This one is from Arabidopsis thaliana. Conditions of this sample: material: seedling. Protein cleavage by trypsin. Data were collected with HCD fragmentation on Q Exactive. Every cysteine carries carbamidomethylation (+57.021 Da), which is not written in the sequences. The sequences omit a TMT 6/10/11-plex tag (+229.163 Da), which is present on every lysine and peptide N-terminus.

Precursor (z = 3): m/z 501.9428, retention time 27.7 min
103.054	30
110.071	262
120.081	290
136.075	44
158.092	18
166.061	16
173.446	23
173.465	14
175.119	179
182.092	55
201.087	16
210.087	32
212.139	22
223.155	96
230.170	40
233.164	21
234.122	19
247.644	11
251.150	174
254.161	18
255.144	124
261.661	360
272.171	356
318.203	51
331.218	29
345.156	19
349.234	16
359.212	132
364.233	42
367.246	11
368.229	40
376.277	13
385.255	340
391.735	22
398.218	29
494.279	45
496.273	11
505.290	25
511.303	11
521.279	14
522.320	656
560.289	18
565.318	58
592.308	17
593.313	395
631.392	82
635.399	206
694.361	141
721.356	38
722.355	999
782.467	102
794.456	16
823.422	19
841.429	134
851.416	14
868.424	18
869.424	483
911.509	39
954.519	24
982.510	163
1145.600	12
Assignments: 110.071 [imm(H)]; 120.081 [imm(F)]; 136.075 [imm(Y)]; 158.092 [y1-NH3+]; 175.119 [y1+]; 201.087 [int. AE]; 223.155 [int. LH-CO]; 230.170 [intact tag]; 251.150 [int. LH]; 254.161 [y2-H2O+]; 255.144 [y2-NH3+]; 261.661 [y4++]; 272.171 [y2+]; 318.203 [y5++]; 331.218 [a1+]; 359.212 [b1+]; 364.233 [int. LHL]; 367.246 [y3-H2O+]; 368.229 [y3-NH3+]; 385.255 [y3+]; 391.735 [y6++]; 398.218 [int. FLH]; 494.279 [a2+]; 505.290 [y4-NH3+]; 511.303 [int. FLHL]; 560.289 [b7++]; 565.318 [a3+]; 593.313 [b3+]; 635.399 [y5+]; 694.361 [a4+]; 722.355 [b4+]; 782.467 [y6+]; 841.429 [a5+]; 851.416 [b5-H2O+]; 869.424 [b5+]; 911.509 [y7+]; 954.519 [a6+]; 982.510 [b6+]; 1145.600 [y9+]
Potential peptides:
1. EYAEFLHLPR, secure
Mods: only the fixed ones
Elemental formula: C68[13C]4H107N16[15N]O18
Monoisotopic mass: 1502.8085 Da
Precursor error: -1.3 ppm
Share of listed intensity explained: 83%
Backbone bonds with an ion: 8 of 9
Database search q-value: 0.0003
Precursor neutral mass: 1502.807 Da